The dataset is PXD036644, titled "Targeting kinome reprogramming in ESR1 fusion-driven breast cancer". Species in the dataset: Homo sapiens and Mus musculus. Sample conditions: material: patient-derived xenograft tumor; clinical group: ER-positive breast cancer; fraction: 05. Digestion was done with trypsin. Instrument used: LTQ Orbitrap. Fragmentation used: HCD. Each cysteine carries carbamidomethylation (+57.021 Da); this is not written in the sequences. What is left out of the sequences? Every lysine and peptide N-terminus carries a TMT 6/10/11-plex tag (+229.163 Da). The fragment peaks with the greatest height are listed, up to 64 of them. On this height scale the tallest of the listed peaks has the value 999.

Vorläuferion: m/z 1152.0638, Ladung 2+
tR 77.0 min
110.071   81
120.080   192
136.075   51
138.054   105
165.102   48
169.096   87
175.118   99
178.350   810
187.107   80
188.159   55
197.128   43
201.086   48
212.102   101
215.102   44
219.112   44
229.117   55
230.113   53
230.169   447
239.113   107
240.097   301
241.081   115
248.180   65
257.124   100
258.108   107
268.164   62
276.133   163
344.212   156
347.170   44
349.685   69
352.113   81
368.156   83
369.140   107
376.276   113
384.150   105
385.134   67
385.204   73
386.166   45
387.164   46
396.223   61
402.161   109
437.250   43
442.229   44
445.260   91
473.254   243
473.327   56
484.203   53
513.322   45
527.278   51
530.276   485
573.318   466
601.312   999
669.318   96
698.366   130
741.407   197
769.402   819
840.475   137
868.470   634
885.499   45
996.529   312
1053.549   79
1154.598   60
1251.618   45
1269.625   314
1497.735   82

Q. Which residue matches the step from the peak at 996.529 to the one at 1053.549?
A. Gap of 57.020 observed, consistent with residue mass 57.021 for glycine (G).

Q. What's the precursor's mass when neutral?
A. First m/z − 1.00728, then × 2: 2302.113 Da.

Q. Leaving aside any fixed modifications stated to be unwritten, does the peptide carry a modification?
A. No modifications to list.

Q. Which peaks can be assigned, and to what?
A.
- imm. F, 120.080
- int AP, 169.096
- int DV-CO, 187.107
- int EA, 201.086
- int DV, 215.102
- int AF, 219.112
- int VE, 229.117
- int QE-CO, 230.113
- whole tag, 230.169
- int QE-H2O, 240.097
- int QQ, 257.124
- int QE, 258.108
- int PAV, 268.164
- int FQ, 276.133
- b1, 344.212
- int AFQ, 347.170
- int QQE-H2O, 368.156
- int QQE, 386.166
- int PAVQ, 396.223
- int QGTD, 402.161
- y4-H2O, 442.229
- a2, 445.260
- b2, 473.254
- b3, 530.276
- a4, 573.318
- b4, 601.312
- b5, 698.366
- a6, 741.407
- b6, 769.402
- a7, 840.475
- b7, 868.470
- b8, 996.529
- b9, 1053.549
- b10, 1154.598
- b11-H2O, 1251.618
- b11, 1269.625
- b13, 1497.735

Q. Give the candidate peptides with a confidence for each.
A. NEGAPAVQGTDVEAFQQELA - very high

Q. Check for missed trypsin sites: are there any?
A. It has none.

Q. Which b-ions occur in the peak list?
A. b1, b2, b3, b4, b5, b6, b7, b8, b9, b10, b11 and b13.